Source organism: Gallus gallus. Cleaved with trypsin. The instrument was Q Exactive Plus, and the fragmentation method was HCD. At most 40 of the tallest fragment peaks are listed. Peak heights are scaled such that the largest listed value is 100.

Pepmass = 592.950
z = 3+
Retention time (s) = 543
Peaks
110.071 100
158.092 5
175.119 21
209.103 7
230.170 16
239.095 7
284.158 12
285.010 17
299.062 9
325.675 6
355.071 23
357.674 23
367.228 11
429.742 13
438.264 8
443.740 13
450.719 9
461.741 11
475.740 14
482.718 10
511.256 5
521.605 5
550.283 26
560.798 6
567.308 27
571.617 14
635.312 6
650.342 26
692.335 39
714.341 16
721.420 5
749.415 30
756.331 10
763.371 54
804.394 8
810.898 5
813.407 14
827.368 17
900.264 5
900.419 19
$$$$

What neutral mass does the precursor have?
1775.828 Da, which is the difference m/z − 1.00728 multiplied by 3.

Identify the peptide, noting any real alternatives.
(tmt)-HAEM(ox)VHAGFM(ox)TER
Assignment confidence: 0.99

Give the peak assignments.
| m/z | ion |
|---|---|
| 175.12 | y1 |
| 756.33 | y6 |
| 827.37 | y7 |
| 482.72 | y8++ |
| 367.23 | b1 |
| 438.26 | b2 |
| 567.31 | b3 |
| 284.16 | b3++ |
| 714.34 | b4 |
| 357.67 | b4++ |
| 813.41 | b5 |
| 475.74 | b6++ |
| 511.26 | b7++ |
| 158.09 | y1-NH3 |
| 635.31 | y5-CH4SO |
| 692.34 | y6-CH4SO |
| 763.37 | y7-CH4SO |
| 450.72 | y8-CH4SO++ |
| 650.34 | b4-CH4SO |
| 749.42 | b5-CH4SO |
| 571.62 | parent-CH4SO+++ |
| 209.10 | int(HA) |
| 110.07 | Imm-H |
| 230.17 | intact tag |

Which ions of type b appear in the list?
b1, b2, b3, b4, b5, b6 and b7.

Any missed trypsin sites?
Zero missed sites.

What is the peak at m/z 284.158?
That's b3++ at m/z 284.158, in other words the first 3 residues (HAE), charge 2+.

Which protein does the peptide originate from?
Adenylyl cyclase-associated protein (CAP1, A0A1D5Q032), residues 65 to 77.